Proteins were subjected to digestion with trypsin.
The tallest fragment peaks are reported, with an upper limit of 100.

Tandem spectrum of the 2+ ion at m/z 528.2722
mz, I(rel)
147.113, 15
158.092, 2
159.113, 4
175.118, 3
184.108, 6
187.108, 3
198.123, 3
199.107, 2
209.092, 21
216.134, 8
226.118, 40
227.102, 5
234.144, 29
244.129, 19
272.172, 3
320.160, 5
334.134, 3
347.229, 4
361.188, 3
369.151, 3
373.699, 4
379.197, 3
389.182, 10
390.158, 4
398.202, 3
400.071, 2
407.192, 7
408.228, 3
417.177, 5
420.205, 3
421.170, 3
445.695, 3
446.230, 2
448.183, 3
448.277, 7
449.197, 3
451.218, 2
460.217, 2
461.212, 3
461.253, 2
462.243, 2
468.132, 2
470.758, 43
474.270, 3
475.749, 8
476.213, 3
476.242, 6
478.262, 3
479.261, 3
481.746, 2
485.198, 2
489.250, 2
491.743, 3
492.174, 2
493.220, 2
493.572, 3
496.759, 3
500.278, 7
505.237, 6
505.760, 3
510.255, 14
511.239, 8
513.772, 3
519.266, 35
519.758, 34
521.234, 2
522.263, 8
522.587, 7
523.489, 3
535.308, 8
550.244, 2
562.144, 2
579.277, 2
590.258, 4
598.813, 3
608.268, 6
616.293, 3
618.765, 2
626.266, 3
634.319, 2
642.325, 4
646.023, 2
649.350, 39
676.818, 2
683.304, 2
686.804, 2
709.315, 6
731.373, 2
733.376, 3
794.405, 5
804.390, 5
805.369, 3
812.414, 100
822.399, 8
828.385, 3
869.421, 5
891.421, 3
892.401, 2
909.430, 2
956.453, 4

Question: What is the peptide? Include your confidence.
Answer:
1. DKYNSTISK [99%]

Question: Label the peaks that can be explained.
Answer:
y1 147.113
y2 234.144
y3 347.229
y4 448.277
y5 535.308
y6 649.350
y7 812.414
y8^2+ 470.758
b2 244.129
b3 407.192
b4 521.234
b5 608.268
b6 709.315
b7 822.399
b8 909.430
y7-H2O 794.405
y7-NH3^2+ 398.202
y8-NH3^2+ 462.243
b2-H2O 226.118
b2-NH3 227.102
b3-H2O 389.182
b5-H2O 590.258
b7-H2O 804.390
b7-NH3 805.369
b8-H2O 891.421
b8-NH3 892.401
a2 216.134
a3 379.197
parent-H2O^2+ 519.266
parent-NH3^2+ 519.758

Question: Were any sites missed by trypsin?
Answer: Yes, 1: after K2.